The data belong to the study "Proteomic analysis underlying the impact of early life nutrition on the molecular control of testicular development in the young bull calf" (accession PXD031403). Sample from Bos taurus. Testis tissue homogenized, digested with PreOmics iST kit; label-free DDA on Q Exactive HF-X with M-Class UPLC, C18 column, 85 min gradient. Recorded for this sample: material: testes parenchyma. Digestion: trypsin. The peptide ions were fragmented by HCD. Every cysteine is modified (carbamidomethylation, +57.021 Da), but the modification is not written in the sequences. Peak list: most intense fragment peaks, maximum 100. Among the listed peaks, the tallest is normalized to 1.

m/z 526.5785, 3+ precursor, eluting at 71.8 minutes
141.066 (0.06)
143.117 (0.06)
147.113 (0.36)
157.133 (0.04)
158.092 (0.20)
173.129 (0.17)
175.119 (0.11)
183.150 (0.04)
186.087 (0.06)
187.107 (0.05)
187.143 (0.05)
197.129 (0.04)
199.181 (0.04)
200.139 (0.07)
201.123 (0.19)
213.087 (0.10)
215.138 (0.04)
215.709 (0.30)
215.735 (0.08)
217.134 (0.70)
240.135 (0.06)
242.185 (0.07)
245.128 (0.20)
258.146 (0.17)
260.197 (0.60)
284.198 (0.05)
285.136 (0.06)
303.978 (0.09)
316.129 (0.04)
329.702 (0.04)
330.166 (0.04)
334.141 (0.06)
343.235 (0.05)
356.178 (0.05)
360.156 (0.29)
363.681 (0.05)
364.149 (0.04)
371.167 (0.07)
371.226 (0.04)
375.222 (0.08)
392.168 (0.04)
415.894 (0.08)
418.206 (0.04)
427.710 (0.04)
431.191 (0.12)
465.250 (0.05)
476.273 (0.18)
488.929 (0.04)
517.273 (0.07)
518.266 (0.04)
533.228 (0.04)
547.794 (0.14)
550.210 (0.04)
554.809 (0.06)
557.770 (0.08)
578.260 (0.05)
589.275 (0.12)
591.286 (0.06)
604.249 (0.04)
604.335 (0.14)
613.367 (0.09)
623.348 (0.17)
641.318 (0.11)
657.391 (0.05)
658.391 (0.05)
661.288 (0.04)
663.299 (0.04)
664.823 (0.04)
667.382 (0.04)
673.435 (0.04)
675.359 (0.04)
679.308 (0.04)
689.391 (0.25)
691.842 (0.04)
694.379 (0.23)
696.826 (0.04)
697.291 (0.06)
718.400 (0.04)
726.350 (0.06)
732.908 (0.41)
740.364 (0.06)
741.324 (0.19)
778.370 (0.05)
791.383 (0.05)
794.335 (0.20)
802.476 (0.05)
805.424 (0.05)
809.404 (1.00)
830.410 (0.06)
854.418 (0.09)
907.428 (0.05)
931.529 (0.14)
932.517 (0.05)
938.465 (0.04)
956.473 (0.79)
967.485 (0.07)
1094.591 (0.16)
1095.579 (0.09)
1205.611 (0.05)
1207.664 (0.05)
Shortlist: {"NAFMM[Oxidation]LIHADQDR": "85%", "anything else": "15%"}
Mods: oxidation on M5 | Elemental formula: C66H104N20O21S2 | Error: +0.7 ppm | Share of listed intensity explained: 10% | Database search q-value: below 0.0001 | Taxon: Bos taurus | Residues whose order the peaks leave open: N1-A2, F3-M4, H8-A9, Q11-D12
Ions assigned: 158.092 (a2); 175.119 (y1); 186.087 (b2); 316.129 (b3-NH3); 371.167 (y6(2+)); 418.206 (y3); 427.710 (y7(2+)); 533.228 (y4); 557.770 (y9(2+)); 664.823 (y11-CH4SO(2+)); 696.826 (y11(2+)); 741.324 (y6); 854.418 (y7); 967.485 (y8)
Likely also present: ISGLIYEETRGVLK, 3+, precursor 526.63. Ions: 147.113 (y1); 201.123 (b2); 258.146 (b3); 260.197 (y2); 673.435 (y6); 802.476 (y7); 931.529 (y8); 1094.591 (y9); 1207.664 (y10)